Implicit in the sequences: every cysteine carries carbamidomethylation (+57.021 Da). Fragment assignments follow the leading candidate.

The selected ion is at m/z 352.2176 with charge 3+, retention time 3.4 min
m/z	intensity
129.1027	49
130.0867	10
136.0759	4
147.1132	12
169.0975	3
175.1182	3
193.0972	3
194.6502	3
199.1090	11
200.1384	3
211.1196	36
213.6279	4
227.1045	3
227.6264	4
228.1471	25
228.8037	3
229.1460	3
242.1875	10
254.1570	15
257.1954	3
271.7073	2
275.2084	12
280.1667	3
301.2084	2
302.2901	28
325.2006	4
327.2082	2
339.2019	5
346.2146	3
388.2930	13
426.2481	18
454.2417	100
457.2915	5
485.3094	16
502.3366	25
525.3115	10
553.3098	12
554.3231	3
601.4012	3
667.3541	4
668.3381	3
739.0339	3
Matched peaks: 129.1027 y(1)-H2O | 130.0867 y(1)-NH3 | 147.1132 y(1) | 194.6502 y(3)(2+) | 199.1090 int(PE-CO) | 211.1196 b(2)-NH3 | 227.1045 int(PE) | 227.6264 b(4)(2+) | 228.1471 b(2) | 242.1875 int(LK) | 257.1954 y(2)-H2O | 275.2084 y(2) | 301.2084 y(5)(2+) | 325.2006 b(3) | 346.2146 parent-H2O(3+) | 388.2930 y(3) | 426.2481 a(4) | 454.2417 b(4) | 485.3094 y(4)-NH3 | 502.3366 y(4) | 553.3098 b(5) | 601.4012 y(5) | 667.3541 b(6)
Putative peptide: ARPEVNLKK 99%
Modifications: none; Monoisotopic mass: 1053.6295 Da; Precursor error: +1.4 ppm; Bonds covered: 7 of 8; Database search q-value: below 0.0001; Protein: Laminin subunit alpha-2 (LAMA2, P24043); Position in protein: 2483-2491; Order taken from the database: A1-R2

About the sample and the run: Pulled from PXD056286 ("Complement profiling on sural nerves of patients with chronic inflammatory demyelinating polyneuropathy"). The sample is from Homo sapiens. Recorded for this sample: material: sural nerve. The protein sample was treated with trypsin for digestion. Fragmentation by HCD; spectra measured on Q Exactive HF.